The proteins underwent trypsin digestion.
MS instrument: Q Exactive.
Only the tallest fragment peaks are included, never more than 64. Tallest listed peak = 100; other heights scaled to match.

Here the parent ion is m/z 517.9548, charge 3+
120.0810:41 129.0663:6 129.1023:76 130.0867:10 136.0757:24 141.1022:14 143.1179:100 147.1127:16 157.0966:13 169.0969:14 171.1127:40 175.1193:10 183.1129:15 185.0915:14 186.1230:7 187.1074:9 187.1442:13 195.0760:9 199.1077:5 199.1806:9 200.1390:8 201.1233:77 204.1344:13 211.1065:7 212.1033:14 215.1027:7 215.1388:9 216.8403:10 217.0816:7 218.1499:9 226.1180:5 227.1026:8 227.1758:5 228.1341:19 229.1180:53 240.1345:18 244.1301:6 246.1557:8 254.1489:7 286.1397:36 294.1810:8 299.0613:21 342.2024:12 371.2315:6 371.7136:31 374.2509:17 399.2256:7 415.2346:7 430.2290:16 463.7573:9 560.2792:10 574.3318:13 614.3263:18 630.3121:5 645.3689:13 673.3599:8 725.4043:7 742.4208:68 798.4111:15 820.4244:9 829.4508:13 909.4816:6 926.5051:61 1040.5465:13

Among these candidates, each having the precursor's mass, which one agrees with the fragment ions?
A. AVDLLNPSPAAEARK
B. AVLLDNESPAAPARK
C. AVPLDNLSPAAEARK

Candidate A. Matching b and y ions: 14 for A, 6 for B and 9 for C.

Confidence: 0.98
Fragment matches:
y1-H2O 129.1023
y1-NH3 130.0867
internal PA-CO 141.1022
a2 143.1179
y1 147.1127
internal PS-CO 157.0966
internal PA 169.0969
b2 171.1127
internal PS 185.0915
internal VD-CO 187.1074
internal LL-CO 199.1806
internal LN-CO 200.1390
internal DL-CO 201.1233
internal NP 212.1033
internal VD 215.1027
internal LL 227.1758
internal LN 228.1341
internal DL 229.1180
internal PAA 240.1345
b3 286.1397
internal DLL 342.2024
a4 371.2315
y7 2+ 371.7136
y3 374.2509
b4 399.2256
y8 2+ 415.2346
y9 2+ 463.7573
y5 574.3318
y6 645.3689
y7 742.4208
y8 829.4508
y9-NH3 909.4816
y9 926.5051
y10 1040.5465